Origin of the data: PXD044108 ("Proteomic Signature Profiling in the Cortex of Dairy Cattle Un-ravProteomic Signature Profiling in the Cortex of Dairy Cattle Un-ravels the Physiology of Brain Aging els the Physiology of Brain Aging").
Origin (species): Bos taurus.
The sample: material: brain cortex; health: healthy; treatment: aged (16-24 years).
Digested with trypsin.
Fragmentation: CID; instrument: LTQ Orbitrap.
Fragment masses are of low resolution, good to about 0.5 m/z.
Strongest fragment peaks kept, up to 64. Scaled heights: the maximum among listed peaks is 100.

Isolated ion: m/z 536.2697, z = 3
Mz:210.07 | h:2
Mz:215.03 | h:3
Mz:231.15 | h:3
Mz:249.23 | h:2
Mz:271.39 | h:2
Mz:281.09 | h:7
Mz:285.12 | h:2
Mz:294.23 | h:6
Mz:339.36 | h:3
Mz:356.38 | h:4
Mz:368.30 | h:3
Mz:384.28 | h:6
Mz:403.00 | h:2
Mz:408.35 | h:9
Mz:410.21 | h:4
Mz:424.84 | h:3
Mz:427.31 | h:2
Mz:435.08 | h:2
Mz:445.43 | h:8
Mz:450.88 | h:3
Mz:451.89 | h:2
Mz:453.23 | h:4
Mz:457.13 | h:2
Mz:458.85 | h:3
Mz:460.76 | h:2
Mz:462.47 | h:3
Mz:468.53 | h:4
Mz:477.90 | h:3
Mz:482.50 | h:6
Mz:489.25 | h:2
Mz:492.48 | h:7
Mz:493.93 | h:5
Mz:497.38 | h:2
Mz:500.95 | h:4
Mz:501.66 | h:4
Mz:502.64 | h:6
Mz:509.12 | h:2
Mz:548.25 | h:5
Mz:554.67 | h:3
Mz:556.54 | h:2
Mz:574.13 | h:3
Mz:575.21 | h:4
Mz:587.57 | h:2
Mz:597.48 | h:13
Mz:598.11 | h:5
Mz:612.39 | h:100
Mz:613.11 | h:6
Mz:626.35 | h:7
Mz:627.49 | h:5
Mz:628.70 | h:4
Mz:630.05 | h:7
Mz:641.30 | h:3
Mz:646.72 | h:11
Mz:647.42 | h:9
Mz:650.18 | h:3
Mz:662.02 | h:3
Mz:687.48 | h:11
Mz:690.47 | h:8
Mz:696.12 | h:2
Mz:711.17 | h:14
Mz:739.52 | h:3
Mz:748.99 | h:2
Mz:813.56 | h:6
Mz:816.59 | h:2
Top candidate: AGVGVPGSSSPHPGTGSR
Est. probability: 0.90
Alternatives: none in contention
PTMs: none; Chemical formula: C66H107N23O24; Mass error: +0.8 ppm; Share of listed intensity explained: 37%; Bond coverage: 4 of 17; Taxon: Bos taurus; Precursor neutral mass: 1605.787 Da
Identified fragments:
* 285.12 = b4
* 384.28 = b5
* 597.48 = a8
* 612.39 = y13^2
* 690.47 = y15^2
* 711.17 = y7